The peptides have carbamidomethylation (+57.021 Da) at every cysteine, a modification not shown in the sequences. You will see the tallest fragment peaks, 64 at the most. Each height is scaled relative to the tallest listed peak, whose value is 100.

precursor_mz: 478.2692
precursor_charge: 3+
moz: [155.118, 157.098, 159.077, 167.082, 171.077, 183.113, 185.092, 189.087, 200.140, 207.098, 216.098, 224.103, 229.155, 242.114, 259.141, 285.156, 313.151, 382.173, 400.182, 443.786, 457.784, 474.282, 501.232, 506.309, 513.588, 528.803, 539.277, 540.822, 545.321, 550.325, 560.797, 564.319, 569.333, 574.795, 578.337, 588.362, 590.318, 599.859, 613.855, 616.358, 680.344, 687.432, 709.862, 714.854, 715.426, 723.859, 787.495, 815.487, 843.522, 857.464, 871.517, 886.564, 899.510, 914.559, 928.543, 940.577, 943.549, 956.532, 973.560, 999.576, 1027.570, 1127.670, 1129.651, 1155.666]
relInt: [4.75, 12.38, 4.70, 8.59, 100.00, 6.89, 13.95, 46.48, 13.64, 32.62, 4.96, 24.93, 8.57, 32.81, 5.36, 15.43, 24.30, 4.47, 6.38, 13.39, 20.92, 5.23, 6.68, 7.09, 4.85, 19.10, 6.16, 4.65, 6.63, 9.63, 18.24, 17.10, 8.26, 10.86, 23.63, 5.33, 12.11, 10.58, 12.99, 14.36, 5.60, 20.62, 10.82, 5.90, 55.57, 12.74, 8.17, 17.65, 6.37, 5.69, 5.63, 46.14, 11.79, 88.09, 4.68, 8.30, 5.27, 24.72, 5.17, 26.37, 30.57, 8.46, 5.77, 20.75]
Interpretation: AKGLFRAAVPSGAST (90%)
Modified residues: none | Formula: C63H105N19O19 | Calculated mass: 1431.7834 Da | Cleavages seen: 6 of 14 | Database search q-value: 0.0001 | Measured neutral mass: 1431.786 Da
Annotated peaks: 207.098 = y2+, 200.140 = b2+, 815.487 = b8+, 914.559 = b9+, 457.784 = b9++, 506.309 = b10++, 1155.666 = b12+, 578.337 = b12++, 613.855 = b13++, 189.087 = y2-H2O+, 501.232 = y6-H2O+, 183.113 = b2-NH3+, 540.822 = b11-H2O++, 569.333 = b12-H2O++, 787.495 = a8+, 886.564 = a9+, 1127.670 = a12+, 216.098 = SGA internal, 224.103 = PSG-H2O internal, 242.114 = PSG internal, 313.151 = PSGA internal, 400.182 = PSGAS internal, 474.282 = GLFR internal

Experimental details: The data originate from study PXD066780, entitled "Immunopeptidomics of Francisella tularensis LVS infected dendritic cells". Digestion protocol: none (no protease). These spectra were measured on Q Exactive.